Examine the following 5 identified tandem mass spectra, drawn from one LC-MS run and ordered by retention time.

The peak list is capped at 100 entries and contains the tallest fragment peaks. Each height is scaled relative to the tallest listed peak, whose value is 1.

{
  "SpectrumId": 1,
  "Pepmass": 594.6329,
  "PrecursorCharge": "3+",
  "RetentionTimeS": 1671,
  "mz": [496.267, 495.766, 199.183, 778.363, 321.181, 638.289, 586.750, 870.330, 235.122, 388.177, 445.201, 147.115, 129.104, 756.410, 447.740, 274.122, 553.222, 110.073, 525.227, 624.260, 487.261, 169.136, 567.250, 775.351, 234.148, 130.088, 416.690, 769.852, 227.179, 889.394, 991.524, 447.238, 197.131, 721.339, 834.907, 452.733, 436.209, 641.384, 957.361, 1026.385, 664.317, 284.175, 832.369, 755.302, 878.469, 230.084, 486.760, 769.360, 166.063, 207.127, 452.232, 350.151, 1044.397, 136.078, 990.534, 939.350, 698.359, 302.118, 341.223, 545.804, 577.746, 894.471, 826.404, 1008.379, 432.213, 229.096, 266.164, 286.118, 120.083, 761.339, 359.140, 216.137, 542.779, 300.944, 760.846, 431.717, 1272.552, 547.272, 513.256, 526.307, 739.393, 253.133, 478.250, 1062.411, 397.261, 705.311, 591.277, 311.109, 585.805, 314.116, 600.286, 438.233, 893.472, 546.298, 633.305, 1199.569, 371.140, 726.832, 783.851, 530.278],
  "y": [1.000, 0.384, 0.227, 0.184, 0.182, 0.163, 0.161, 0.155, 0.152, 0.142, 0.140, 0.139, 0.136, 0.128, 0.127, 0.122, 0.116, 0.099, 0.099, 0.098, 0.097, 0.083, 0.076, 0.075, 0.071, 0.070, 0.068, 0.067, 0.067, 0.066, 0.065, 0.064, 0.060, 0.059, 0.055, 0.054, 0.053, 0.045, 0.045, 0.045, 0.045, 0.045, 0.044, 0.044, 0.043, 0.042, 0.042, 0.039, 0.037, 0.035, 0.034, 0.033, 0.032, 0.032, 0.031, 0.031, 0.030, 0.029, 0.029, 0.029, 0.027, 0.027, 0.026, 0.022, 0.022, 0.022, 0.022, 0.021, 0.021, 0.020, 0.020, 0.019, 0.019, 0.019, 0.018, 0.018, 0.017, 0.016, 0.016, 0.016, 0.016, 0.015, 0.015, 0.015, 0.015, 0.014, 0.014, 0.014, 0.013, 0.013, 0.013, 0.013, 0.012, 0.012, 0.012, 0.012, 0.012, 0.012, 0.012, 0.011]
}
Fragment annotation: y1 +K at 147.115, y2 +H at 284.175, y3 +I at 397.261, y4 +E at 526.307, y6 +GD at 698.359, y10 at 1199.569, y10++ at 600.286, y12++ +GA at 664.317, y13++ +N at 721.339, y14++ +N at 778.363, y15++ +L at 834.907, b2 +LL at 227.179, b3 +N at 341.223, b10++ at 542.779, y1-H2O at 129.104, y1-NH3 at 130.088, y2-H2O at 266.164, y10-H2O++ at 591.277, y14-H2O++ at 769.360, y14-NH3++ at 769.852, a2 at 199.183, immonium H at 110.073
Top hit: LLNNGAEEDKGDEIHK
Match confidence: 0.99

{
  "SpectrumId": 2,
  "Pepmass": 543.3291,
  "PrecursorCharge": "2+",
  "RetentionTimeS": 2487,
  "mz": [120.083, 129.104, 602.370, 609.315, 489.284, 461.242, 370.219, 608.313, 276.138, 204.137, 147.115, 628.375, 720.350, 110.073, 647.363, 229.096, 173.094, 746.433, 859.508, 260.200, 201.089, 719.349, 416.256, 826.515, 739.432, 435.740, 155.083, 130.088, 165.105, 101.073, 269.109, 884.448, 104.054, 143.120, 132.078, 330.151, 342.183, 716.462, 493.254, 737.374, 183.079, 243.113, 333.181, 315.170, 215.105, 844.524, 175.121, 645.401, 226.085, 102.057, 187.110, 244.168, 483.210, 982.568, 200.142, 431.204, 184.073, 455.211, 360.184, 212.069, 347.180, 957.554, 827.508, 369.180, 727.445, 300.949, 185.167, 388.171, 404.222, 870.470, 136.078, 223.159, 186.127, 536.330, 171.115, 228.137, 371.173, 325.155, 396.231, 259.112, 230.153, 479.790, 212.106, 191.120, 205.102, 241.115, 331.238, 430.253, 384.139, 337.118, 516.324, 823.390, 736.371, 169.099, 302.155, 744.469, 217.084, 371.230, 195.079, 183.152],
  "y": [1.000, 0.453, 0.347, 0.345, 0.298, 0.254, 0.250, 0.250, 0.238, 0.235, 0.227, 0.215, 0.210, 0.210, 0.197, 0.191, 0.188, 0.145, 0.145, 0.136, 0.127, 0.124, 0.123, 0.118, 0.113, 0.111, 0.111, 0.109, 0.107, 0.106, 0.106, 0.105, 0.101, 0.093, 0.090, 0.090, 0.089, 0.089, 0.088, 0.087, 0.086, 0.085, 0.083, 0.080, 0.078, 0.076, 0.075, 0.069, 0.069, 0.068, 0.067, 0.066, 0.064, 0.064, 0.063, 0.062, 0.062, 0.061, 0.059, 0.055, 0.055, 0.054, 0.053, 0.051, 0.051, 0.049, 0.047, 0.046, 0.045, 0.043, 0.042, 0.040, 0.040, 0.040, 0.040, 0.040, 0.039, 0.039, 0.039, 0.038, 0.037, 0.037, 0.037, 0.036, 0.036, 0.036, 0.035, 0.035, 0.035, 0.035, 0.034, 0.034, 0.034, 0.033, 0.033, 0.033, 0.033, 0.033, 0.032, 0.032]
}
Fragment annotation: y1 +K at 147.115, y2 +L at 260.200, y6 at 628.375, y7 +V at 727.445, y8 +V at 826.515, y9 +M at 957.554, y1-H2O at 129.104, y1-NH3 at 130.088, immonium M at 104.054
Top hit: KMVVPGDVLK
Match confidence: 0.90
Probable second peptide in the scan: EAFQFGAEGK, 2+, precursor 542.27. Ions: b2 at 201.089, y2 at 204.137, y3 at 333.181, y4 at 404.222, y5 at 461.242, y6 at 608.313, y7 at 736.371

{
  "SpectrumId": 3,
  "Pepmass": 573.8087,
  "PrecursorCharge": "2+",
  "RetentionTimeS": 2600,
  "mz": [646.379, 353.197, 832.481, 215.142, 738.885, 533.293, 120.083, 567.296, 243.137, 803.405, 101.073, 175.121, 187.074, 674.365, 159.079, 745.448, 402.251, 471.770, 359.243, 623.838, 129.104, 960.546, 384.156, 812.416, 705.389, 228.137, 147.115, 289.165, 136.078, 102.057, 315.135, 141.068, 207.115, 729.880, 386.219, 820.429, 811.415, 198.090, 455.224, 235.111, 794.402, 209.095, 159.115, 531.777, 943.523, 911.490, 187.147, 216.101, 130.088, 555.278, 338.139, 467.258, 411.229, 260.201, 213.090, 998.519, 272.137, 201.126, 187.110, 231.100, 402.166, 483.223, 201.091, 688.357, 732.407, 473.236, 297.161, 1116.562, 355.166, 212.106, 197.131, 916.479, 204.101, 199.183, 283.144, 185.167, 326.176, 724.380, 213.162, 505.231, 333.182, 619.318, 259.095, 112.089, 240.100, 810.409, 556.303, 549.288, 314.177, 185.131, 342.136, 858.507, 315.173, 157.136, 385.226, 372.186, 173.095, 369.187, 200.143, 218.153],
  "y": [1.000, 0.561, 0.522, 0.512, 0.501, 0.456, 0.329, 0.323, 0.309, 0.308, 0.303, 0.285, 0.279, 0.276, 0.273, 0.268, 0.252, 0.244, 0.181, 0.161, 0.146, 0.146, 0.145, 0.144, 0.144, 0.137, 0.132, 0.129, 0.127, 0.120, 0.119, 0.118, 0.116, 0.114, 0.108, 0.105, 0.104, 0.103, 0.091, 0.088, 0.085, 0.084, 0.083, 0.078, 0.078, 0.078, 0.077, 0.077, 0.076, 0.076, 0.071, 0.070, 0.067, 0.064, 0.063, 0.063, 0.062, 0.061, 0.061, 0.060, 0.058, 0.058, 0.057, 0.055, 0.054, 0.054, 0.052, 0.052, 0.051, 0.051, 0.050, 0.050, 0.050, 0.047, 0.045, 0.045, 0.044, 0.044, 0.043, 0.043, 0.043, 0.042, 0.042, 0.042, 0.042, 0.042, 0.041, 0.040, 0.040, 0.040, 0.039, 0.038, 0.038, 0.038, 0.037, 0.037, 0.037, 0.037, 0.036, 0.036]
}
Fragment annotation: y1 +R at 175.121, y2 +N at 289.165, y3 +L at 402.251, y4 +M at 533.293, y5 +L at 646.379, y6 +V at 745.448, y7 +S at 832.481, y8 +Q at 960.546, b2 +GE at 187.074, b3 +Q at 315.135, b4 +S at 402.166, y2-NH3 at 272.137, y3-NH3 at 385.226, y8-NH3 at 943.523, y8-H2O++ at 471.770, b4-H2O at 384.156, b5-H2O at 483.223, a2 at 159.079, internal QSV-H2O at 297.161, internal QSV at 315.173, immonium Q at 101.073, immonium E at 102.057, immonium R-NH3 at 112.089
Top hit: GEQSVLMLNR
Match confidence: 0.99

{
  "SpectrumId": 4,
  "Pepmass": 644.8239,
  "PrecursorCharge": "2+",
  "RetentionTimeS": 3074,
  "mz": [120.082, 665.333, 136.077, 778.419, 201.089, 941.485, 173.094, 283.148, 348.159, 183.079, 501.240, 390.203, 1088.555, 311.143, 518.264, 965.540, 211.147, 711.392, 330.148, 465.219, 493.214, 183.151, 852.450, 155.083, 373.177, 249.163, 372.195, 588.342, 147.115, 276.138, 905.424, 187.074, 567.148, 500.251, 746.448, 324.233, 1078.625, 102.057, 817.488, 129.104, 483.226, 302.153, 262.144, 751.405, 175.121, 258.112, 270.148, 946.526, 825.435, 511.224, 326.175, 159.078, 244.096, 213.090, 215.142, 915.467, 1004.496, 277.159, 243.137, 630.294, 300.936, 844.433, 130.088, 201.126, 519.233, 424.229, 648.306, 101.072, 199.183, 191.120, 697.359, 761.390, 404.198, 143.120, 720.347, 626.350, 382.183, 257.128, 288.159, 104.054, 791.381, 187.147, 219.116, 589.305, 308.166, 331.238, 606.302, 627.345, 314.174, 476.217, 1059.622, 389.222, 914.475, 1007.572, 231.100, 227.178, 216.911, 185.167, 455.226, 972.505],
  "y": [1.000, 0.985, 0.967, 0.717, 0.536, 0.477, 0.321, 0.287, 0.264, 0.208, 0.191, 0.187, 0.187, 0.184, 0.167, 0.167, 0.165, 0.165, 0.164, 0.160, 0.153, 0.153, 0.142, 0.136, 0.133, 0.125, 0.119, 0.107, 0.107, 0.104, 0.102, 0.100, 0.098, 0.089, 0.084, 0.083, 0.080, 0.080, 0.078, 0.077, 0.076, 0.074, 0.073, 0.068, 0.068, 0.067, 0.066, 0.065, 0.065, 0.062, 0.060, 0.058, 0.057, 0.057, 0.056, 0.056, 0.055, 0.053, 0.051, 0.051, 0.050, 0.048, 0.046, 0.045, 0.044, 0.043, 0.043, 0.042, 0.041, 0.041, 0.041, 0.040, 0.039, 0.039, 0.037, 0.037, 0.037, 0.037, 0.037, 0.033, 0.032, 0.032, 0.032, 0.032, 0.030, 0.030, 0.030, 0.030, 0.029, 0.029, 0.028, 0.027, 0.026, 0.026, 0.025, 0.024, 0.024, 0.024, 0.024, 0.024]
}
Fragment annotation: y1 +K at 147.115, y2 +D at 262.144, y3 +Q at 390.203, y4 +Q at 518.264, y5 +F at 665.333, y6 +I at 778.419, y7 +Y at 941.485, y8 +F at 1088.555, b2 +EA at 201.089, b3 +F at 348.159, b4 +Y at 511.224, y1-H2O at 129.104, y1-NH3 at 130.088, y3-H2O at 372.195, y3-NH3 at 373.177, y4-H2O at 500.251, y4-NH3 at 501.240, y5-NH3 at 648.306, y6-NH3 at 761.390, b2-H2O at 183.079, b3-H2O at 330.148, b4-H2O at 493.214, b5-H2O at 606.302, a1 at 102.057, a2 at 173.094, a4 at 483.226, internal AF-CO at 191.120, internal AF at 219.116, internal QD at 244.096, internal YI-CO at 249.163, internal QQ at 257.128, internal FQ at 276.138, internal YI at 277.159, internal FY-CO at 283.148, internal FY at 311.143, internal AFY at 382.183, internal IFQ at 389.222, internal FQQ at 404.198, internal FYI at 424.229, immonium Q at 101.072, immonium F at 120.082, immonium Y at 136.077
Top hit: EAFYIFQQDK
Match confidence: 0.99
Probable second peptide in the scan: IPILTSTLTSSR, 2+, precursor 644.88. Ions: y1 at 175.121, b2 at 211.147, b3 at 324.233, y7 at 751.405, y8 at 852.450, y9 at 965.540, y10 at 1078.625

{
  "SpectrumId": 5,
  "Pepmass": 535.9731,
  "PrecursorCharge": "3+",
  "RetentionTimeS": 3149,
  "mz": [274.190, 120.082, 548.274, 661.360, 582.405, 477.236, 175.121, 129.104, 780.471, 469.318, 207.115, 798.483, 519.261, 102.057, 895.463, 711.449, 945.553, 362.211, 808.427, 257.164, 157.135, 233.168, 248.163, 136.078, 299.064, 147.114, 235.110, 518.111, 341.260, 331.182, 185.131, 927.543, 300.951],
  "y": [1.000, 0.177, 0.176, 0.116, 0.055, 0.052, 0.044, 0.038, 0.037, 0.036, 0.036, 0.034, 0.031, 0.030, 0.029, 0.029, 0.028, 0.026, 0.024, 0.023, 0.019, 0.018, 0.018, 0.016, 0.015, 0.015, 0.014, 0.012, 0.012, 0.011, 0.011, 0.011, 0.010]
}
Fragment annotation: y1 +K at 147.114, y2 +T at 248.163, y3 +N at 362.211, y4 +D at 477.236, y5 +A at 548.274, y6 +L at 661.360, y6++ at 331.182, y7 +F at 808.427, y8 +S at 895.463, b3 +KVI at 341.260, b5 +AG at 469.318, b6 +L at 582.405, b7 +E at 711.449, b8 +S at 798.483, b9 +F at 945.553, y1-H2O at 129.104, b8-H2O at 780.471, b9-H2O at 927.543, immonium E at 102.057, immonium F at 120.082
Top hit: KVIAGLESFLADNTK
Match confidence: 0.99

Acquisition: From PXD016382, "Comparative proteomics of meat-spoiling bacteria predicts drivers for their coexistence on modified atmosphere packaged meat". Recorded for this sample: material: bacterial cells; medium: meat simulation medium; time: exponential growth phase. Digestion was done with trypsin. MS instrument: Q Exactive HF-X | fragmentation: HCD.